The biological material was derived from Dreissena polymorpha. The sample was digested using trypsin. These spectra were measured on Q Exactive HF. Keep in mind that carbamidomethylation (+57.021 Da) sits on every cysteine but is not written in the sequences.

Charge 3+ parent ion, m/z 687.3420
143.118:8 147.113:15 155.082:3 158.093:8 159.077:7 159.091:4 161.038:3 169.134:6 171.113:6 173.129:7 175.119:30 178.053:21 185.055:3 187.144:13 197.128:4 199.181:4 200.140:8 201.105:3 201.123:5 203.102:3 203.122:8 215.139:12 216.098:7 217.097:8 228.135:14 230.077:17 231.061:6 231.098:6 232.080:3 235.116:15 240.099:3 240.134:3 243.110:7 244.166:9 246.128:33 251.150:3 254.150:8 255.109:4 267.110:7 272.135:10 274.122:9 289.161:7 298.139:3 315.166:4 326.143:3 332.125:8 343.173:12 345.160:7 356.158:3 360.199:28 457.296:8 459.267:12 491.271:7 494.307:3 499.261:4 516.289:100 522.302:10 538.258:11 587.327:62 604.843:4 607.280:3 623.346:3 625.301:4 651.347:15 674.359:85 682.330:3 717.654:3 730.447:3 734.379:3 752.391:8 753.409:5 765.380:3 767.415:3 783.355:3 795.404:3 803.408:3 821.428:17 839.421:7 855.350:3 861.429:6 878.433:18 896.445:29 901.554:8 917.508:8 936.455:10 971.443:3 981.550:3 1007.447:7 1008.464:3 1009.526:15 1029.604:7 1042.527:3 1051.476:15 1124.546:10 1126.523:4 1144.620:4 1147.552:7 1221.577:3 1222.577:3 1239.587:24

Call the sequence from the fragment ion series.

The 3+ precursor ion, m/z 687.3420, has neutral mass 2059.004 Da.

We read the y series from the C-terminus, starting from water plus a proton (19.018):
y1 175.119: +156.101 = R
y2 289.161: +114.042 = N
y3 360.199: +71.038 = A
y4 459.267: +99.068 = V
y5 516.289: +57.022 = G
y6 587.327: +71.038 = A
y7 674.359: +87.032 = S
y8 821.428: +147.069 = F
y9 936.455: +115.027 = D
y10 1051.476: +115.021 = D
y12 1221.577: +170.101 = a gap consistent with A + V, or G + L/I
From the last y ion to the intact peptide (MH+): 838.43 = an unresolved gap

b ions, from the N-terminus, starting at a proton (1.007):
b2 215.139: +214.132 = a gap consistent with L/I + T
b 522.302: +307.163 = an unresolved gap
b 651.347: +129.045 = E
b 752.391: +101.044 = T
b 839.421: +87.030 = S
b 896.445: +57.024 = G
b 1009.526: +113.081 = L/I
b 1124.546: +115.020 = D
b 1239.587: +115.041 = D

Putting the steps together: [gap 214.132][gap 307.163]ETSGLDDFSAGVANR. This is not a full sequence. L is written for L/I.

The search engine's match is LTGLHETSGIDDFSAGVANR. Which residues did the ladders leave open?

214.132 = LT (calculated 214.132)
307.163 = GLH (calculated 307.164)
Its calculated mass is 2058.997 Da, and the precursor gives 2059.004.

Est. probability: 0.99
Interpreted peaks:
516.289  y5
674.359  y7
587.327  y6
175.119  y1
896.445  b9
360.199  y3
1239.587  b12
878.433  b9-H2O
821.428  y8
651.347  b6
1009.526  b10
1051.476  y10
228.135  internal-AGV
187.144  a2
459.267  y4
215.139  b2
343.173  y3-NH3
272.135  y2-NH3
936.455  y9
1124.546  b11
522.302  b5
244.166  a3
143.118  internal-GL-CO
158.093  y1-NH3
752.391  b7
254.150  b3-H2O
839.421  b8
267.110  internal-HE
159.077  internal-TG
216.098  internal-SAG
289.161  y2
1147.552  y11-NH3
231.061  internal-DD
171.113  internal-GL
231.098  internal-ET
197.128  b2-H2O
315.166  internal-SAGV
499.261  y5-NH3
734.379  b7-H2O
803.408  y8-H2O
494.307  a5
1222.577  y12 isotope
1221.577  y12
623.346  a6
251.150  internal-LH
203.102  internal-ET-CO